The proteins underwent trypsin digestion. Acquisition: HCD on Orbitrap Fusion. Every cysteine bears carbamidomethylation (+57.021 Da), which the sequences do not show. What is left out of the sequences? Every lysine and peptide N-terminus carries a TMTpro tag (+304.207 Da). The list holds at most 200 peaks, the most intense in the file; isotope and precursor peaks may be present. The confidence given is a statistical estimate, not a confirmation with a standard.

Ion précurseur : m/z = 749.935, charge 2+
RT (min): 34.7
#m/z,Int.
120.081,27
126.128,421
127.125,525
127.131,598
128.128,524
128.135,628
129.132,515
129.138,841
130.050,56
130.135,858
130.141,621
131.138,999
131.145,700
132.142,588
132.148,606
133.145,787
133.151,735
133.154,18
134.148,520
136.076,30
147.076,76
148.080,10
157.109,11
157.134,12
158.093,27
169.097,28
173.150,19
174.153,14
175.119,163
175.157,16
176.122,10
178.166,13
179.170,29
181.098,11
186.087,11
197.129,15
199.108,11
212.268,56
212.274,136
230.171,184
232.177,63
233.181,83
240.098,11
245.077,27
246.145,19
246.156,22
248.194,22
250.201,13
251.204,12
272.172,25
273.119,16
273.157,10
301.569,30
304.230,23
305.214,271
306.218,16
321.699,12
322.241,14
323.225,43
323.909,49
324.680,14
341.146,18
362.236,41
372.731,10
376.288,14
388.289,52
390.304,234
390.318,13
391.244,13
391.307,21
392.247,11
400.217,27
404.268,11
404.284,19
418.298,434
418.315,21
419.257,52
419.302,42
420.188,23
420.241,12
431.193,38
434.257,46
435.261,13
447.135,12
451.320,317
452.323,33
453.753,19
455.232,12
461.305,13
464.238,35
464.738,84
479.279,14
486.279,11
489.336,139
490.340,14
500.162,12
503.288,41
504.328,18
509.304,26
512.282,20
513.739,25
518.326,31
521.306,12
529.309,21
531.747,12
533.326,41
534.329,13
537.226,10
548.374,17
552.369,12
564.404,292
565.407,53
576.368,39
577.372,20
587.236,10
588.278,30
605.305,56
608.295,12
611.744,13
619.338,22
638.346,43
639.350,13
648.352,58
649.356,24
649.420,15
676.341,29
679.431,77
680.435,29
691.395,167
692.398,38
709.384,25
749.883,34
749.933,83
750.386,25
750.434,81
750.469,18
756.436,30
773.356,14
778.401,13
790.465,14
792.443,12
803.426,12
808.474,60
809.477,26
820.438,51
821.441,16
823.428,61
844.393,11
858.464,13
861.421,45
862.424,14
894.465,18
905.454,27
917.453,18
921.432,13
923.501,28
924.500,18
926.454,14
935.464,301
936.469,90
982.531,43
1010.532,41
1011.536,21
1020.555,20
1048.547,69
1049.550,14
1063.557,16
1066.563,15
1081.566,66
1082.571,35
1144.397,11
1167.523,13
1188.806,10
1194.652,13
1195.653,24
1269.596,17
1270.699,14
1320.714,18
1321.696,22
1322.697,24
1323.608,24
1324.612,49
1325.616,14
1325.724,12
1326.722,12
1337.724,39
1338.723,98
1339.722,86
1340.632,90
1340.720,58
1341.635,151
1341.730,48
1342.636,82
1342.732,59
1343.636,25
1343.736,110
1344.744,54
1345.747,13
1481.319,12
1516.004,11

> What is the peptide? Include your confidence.
- IASDEDLK (0.99)

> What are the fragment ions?
451.32 y1 +K, 564.40 y2 +L, 679.43 y3 +D, 808.47 y4 +E, 923.50 y5 +D, 1010.53 y6 +S, 1081.57 y7 +A, 418.30 b1 +I, 489.34 b2 +A, 576.37 b3 +S, 691.40 b4 +D, 820.44 b5 +E, 935.46 b6 +D, 1048.55 b7 +L, 790.47 y4-H2O, 1063.56 y7-H2O, 917.45 b6-H2O, 390.30 a1, 548.37 a3, 792.44 a5, 1020.56 a7, 749.93 p^2, 245.08 int DE, 447.14 int SDED, 305.21 intact tag, 126.13 tag reporter, 127.13 tag reporter, 127.13 tag reporter, 128.13 tag reporter, 128.14 tag reporter, 129.13 tag reporter, 129.14 tag reporter, 130.14 tag reporter, 130.14 tag reporter, 131.14 tag reporter, 131.15 tag reporter, 132.14 tag reporter, 132.15 tag reporter, 133.15 tag reporter, 133.15 tag reporter, 133.15 tag reporter, 134.15 tag reporter, 306.22 intact tag isotope, 391.31 a1 isotope, 419.30 b1 isotope, 452.32 y1 isotope, 490.34 b2 isotope, 565.41 y2 isotope, 577.37 b3 isotope, 680.44 y3 isotope, 692.40 b4 isotope, 750.43 p^2 isotope, 809.48 y4 isotope, 821.44 b5 isotope, 924.50 y5 isotope, 936.47 b6 isotope, 1011.54 y6 isotope, 1049.55 b7 isotope, 1082.57 y7 isotope
Further peaks fit a co-eluting peptide: GFEANAPAFDR/2 at m/z 749.89, with 175.12 y1, 509.30 b2, 605.31 y5, 638.35 b3, 676.34 y6, 709.38 b4, 823.43 b5, 861.42 y8, 894.47 b6